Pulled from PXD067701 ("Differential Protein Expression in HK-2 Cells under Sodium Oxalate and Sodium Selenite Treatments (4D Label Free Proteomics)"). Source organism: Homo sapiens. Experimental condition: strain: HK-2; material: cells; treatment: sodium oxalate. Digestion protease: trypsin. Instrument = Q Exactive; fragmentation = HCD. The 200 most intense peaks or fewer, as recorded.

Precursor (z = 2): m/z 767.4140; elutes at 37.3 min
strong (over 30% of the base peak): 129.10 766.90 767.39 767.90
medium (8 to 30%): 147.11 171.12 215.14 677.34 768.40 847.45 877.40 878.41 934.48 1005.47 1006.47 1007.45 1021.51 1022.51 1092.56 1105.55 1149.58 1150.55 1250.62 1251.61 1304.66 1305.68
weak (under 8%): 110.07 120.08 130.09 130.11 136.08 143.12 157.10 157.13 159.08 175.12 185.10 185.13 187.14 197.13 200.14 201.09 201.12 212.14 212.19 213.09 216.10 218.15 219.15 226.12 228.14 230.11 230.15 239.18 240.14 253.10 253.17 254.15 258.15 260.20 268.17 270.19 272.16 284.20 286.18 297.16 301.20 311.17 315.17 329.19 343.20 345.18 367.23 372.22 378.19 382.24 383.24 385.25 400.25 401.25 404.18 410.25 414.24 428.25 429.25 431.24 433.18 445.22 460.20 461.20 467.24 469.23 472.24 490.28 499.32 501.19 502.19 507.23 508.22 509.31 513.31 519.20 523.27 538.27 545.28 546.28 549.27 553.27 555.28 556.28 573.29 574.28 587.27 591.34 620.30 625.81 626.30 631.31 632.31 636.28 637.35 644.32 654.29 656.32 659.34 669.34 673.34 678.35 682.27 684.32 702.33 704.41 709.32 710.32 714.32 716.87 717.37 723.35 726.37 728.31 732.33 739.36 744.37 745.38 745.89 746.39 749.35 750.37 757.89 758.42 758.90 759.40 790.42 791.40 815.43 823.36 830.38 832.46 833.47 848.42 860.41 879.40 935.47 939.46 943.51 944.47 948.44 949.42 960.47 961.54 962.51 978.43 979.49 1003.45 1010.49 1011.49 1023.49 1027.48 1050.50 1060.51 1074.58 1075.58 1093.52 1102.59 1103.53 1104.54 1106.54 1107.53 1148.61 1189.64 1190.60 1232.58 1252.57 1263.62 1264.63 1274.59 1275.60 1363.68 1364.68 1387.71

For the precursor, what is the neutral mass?
1532.813 Da, the result of (m/z minus 1.00728) times 2.

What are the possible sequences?
TKDDLEQLTTEIK (0.99)

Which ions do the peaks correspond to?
[(129.10, "y1-H2O"), (130.09, "y1-NH3"), (130.11, "y1-H2O 13C"), (147.11, "y1"), (212.14, "b2-H2O"), (230.15, "b2"), (260.20, "y2"), (345.18, "b3"), (460.20, "b4"), (472.24, "b8^2"), (490.28, "y4"), (555.28, "b5-H2O"), (573.29, "b5"), (591.34, "y5"), (644.32, "y11-NH3^2"), (684.32, "b6-H2O"), (702.33, "b6"), (704.41, "y6"), (716.87, "y12^2"), (758.90, "prec-NH3^2"), (759.40, "prec-NH3^2 13C"), (830.38, "b7"), (943.51, "y8-H2O"), (961.54, "y8"), (1027.48, "b9-NH3"), (1074.58, "y9"), (1075.58, "y9 13C"), (1189.64, "y10"), (1274.59, "b11"), (1275.60, "b11 13C"), (1304.66, "y11"), (1305.68, "y11 13C"), (1387.71, "b12")]